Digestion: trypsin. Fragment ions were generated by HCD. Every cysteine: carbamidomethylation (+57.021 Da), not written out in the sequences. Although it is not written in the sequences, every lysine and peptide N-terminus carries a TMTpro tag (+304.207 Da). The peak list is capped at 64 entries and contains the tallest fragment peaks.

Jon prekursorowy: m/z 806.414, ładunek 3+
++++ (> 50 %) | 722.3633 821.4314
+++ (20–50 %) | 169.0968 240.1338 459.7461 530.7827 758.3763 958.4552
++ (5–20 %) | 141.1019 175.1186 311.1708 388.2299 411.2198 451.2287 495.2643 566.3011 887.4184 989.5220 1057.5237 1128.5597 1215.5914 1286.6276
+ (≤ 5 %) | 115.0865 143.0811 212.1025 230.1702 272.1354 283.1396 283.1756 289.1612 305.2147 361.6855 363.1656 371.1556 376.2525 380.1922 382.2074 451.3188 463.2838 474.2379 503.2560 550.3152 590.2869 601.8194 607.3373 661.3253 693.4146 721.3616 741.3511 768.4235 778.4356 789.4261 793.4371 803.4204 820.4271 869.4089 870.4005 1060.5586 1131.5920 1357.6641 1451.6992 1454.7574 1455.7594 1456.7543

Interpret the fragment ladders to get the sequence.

The precursor sits at m/z 806.414 with charge 3+, so the neutral mass is 2416.220 Da.

With water plus a proton (19.018) as the starting point, the y ladder from the C-terminus reads:
y1 175.1186: +156.1008 = R
y2 289.1612: +114.0426 = N
y3 388.2299: +99.0687 = V
y4 503.2560: +115.0261 = D
y5 590.2869: +87.0309 = S
y6 661.3253: +71.0384 = A
y7 758.3763: +97.0510 = P
y8 887.4184: +129.0421 = E
y9 958.4552: +71.0368 = A
y10 1057.5237: +99.0685 = V
y11 1128.5597: +71.0360 = A
y12 1215.5914: +87.0317 = S
y13 1286.6276: +71.0362 = A
y14 1357.6641: +71.0365 = A
Subtract the last y ion from the whole peptide (MH+): 1059.56 = a gap, not read here

The b ladder begins at 1.007 (a proton) and is read from the N-terminus:
b1 376.2525: +375.2452 = A with the terminal +304.21
b2 463.2838: +87.0313 = S
b3 550.3152: +87.0314 = S
b4 607.3373: +57.0221 = G
b5 722.3633: +115.0260 = D
b6 821.4314: +99.0681 = V
b8 989.5220: +168.0906 = possibly A + P
b9 1060.5586: +71.0366 = A
b10 1131.5920: +71.0334 = A

What the steps support is ASSGDV[168.0906]AAASAVAEPASDVNR; they leave the rest open.

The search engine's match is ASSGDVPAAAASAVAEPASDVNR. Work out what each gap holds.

- PA: calculated 168.090, observed 168.0906
Its calculated mass is 2416.215 Da, and the precursor gives 2416.220.

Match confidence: very high
Annotation: int. AA-CO (115.09); int. PA-CO (141.10); int. AA (143.08); int. PA (169.10); y_1 (175.12); int. PAA (240.13); y_2-NH3 (272.14); y_2 (289.16); whole tag (305.21); int. PAAA (311.17); int. PASD (371.16); b_1 (376.25); int. PAAAA (382.21); y_3 (388.23); b_2 (463.28); y_4 (503.26); b_3 (550.32); y_5 (590.29); b_4 (607.34); y_6 (661.33); b_5 (722.36); y_7-NH3 (741.35); y_7 (758.38); a_6 (793.44); b_6-H2O (803.42); b_6 (821.43); y_8-H2O (869.41); y_8-NH3 (870.40); y_8 (887.42); y_9 (958.46); b_8 (989.52); y_10 (1057.52); b_9 (1060.56); y_11 (1128.56); b_10 (1131.59); y_12 (1215.59); y_13 (1286.63); y_14 (1357.66)